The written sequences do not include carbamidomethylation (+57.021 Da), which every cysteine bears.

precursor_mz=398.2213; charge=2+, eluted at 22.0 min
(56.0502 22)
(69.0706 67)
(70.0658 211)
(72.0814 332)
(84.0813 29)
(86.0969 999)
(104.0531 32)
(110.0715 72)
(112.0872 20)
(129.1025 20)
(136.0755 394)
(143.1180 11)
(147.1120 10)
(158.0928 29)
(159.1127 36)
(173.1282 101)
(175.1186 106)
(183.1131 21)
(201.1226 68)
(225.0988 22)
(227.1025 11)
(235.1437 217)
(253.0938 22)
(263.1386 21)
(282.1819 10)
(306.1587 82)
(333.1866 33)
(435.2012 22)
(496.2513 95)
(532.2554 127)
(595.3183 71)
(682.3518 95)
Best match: ISVYSAR
Assignment confidence: near certain, 99%
Lower-ranked matches: none found
Modifications: none
Chemical formula: C35H58N10O11
Calculated monoisotopic mass: 794.4287 Da
Precursor mass error: -0.8 ppm
Backbone bonds with an ion: 5 of 6
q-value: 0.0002
Protein match: Amidophosphoribosyltransferase (purF, P0AG16)
Residues: 270-276
Species: Escherichia coli
Fragment annotation: y1 175.1186, y3 333.1866, y4 496.2513, y5 595.3183, y6 682.3518, b2 201.1226, y1-17 158.0928, b2-18 183.1131, b3-18 282.1819, a2 173.1282, VY-28 internal 235.1437, VY internal 263.1386, Imm-V 72.0814, Imm-L/I 86.0969, Imm-R-17 112.0872, Imm-Y 136.0755

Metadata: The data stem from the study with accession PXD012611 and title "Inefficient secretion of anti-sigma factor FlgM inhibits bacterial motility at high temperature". Sample: Escherichia coli. SLS lysis with heat and sonication, reduction, alkylation, trypsin digestion, C18 cleanup; pooled peptides split into 6 high-pH fractions for library; nanoLC C18 on Q Exactive Plus, DDA top10 for library, DIA 19 windows for samples. Cleavage enzyme: trypsin.